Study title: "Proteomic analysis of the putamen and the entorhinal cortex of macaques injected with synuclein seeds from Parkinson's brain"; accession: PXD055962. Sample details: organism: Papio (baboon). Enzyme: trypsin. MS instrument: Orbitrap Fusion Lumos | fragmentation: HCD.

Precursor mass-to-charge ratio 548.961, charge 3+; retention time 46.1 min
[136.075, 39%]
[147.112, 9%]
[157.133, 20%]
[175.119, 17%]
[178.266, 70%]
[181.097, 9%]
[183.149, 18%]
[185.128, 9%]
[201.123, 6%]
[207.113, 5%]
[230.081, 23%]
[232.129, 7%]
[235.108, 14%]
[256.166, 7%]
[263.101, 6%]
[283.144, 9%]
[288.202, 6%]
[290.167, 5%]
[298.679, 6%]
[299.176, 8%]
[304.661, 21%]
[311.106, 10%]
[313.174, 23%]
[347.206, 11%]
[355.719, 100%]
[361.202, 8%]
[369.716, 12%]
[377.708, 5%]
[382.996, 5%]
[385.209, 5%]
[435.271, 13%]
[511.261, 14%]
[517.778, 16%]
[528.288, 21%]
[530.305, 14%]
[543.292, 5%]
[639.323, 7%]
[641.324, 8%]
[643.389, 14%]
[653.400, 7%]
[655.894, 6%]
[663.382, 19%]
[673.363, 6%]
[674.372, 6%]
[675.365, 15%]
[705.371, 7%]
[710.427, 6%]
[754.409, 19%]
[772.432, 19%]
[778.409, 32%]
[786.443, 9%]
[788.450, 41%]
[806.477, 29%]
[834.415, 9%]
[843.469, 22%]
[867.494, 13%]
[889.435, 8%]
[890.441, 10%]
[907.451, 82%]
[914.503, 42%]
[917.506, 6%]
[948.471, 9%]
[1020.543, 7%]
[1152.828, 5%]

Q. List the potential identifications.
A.
- RKENPIEDDLIFR: high

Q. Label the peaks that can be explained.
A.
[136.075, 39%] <unknown>
[147.112, 9%] <unknown>
[157.133, 20%] <unknown>
[175.119, 17%] <y1>
[178.266, 70%] <unknown>
[181.097, 9%] <unknown>
[183.149, 18%] <unknown>
[185.128, 9%] <unknown>
[201.123, 6%] <unknown>
[207.113, 5%] <unknown>
[230.081, 23%] <unknown>
[232.129, 7%] <unknown>
[235.108, 14%] <unknown>
[256.166, 7%] <unknown>
[263.101, 6%] <unknown>
[283.144, 9%] <unknown>
[288.202, 6%] <unknown>
[290.167, 5%] <unknown>
[298.679, 6%] <unknown>
[299.176, 8%] <unknown>
[304.661, 21%] <b5-17(2+)>
[311.106, 10%] <unknown>
[313.174, 23%] <b5(2+)>
[347.206, 11%] <unknown>
[355.719, 100%] <unknown>
[361.202, 8%] <b6-17(2+)>
[369.716, 12%] <b6(2+)>
[377.708, 5%] <unknown>
[382.996, 5%] <unknown>
[385.209, 5%] <unknown>
[435.271, 13%] <y3>
[511.261, 14%] <b4-17>
[517.778, 16%] <unknown>
[528.288, 21%] <b4>
[530.305, 14%] <unknown>
[543.292, 5%] <unknown>
[639.323, 7%] <unknown>
[641.324, 8%] <unknown>
[643.389, 14%] <unknown>
[653.400, 7%] <unknown>
[655.894, 6%] <unknown>
[663.382, 19%] <y5>
[673.363, 6%] <unknown>
[674.372, 6%] <unknown>
[675.365, 15%] <unknown>
[705.371, 7%] <unknown>
[710.427, 6%] <unknown>
[754.409, 19%] <unknown>
[772.432, 19%] <unknown>
[778.409, 32%] <y6>
[786.443, 9%] <unknown>
[788.450, 41%] <unknown>
[806.477, 29%] <unknown>
[834.415, 9%] <unknown>
[843.469, 22%] <unknown>
[867.494, 13%] <unknown>
[889.435, 8%] <y7-18>
[890.441, 10%] <unknown>
[907.451, 82%] <y7>
[914.503, 42%] <unknown>
[917.506, 6%] <unknown>
[948.471, 9%] <unknown>
[1020.543, 7%] <y8>
[1152.828, 5%] <unknown>
Another precursor seems to contribute: ALAAELNQLR/2 at m/z 549.82, with b2 185.128, b3 256.166, y2 288.202, y4 530.305, y5 643.389, y6 772.432, y7 843.469, y8 914.503